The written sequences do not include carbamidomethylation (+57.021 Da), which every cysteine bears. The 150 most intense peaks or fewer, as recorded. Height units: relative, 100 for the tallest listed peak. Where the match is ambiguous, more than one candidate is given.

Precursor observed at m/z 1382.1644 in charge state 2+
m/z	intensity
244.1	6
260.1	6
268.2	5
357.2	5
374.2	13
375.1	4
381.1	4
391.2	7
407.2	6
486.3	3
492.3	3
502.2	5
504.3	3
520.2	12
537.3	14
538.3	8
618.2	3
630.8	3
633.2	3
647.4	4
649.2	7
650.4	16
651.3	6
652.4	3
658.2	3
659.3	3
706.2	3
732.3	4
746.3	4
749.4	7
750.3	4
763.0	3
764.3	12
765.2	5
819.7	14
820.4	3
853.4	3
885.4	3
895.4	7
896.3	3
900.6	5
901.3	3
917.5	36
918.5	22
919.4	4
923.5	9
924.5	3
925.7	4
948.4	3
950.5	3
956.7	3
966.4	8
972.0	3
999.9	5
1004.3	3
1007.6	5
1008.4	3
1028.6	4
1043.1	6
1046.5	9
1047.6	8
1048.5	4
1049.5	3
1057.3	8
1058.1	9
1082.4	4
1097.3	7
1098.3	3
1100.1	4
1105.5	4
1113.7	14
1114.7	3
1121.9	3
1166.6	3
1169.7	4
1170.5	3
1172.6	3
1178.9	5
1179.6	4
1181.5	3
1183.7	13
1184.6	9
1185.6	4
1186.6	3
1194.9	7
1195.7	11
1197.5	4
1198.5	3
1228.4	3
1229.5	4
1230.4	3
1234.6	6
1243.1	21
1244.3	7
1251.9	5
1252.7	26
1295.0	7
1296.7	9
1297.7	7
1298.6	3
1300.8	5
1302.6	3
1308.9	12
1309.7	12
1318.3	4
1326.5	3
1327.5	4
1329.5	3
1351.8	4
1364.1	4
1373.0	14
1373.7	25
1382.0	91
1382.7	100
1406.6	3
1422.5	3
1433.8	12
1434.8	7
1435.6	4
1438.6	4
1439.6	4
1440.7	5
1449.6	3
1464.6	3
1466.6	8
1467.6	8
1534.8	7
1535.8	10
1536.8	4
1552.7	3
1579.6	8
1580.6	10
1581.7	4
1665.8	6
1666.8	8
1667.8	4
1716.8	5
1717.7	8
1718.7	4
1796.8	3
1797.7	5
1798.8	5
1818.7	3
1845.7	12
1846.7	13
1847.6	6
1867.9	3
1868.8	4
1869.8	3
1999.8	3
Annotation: no ion series assigned
Proposed sequence: none found
Measured neutral mass: 2762.314 Da

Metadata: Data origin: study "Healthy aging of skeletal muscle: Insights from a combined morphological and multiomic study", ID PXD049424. Sample species: Homo sapiens. Sample conditions: material: skeletal muscle biopsy; clinical group: healthy (no neuromuscular disorder); extract: whole tissue protein lysate, tryptic digest. The protein sample was treated with trypsin for digestion. Fragmentation was carried out by HCD, with Orbitrap Fusion Lumos as the instrument. The fragment scans are low resolution (about ±0.5 m/z).